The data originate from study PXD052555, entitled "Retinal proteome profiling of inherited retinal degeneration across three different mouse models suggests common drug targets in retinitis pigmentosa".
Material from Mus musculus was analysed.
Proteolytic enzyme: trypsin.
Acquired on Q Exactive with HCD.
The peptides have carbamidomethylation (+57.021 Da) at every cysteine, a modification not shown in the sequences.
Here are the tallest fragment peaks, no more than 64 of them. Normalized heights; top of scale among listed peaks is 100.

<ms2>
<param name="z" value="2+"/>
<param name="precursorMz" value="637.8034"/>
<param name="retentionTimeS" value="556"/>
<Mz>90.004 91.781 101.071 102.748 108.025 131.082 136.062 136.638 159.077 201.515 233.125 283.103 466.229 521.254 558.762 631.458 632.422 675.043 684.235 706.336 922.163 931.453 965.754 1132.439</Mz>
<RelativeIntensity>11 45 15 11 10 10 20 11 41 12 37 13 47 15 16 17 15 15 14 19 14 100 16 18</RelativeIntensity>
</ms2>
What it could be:
1) ASGQPQSAAASGDK: 60%
Fragment ions:
- Q immonium, 101.071
- a2, 131.082
- b2, 159.077
- y10 2+, 466.229
- y11-H2O 2+, 521.254
- y12 2+, 558.762
- y8, 706.336
- y10, 931.453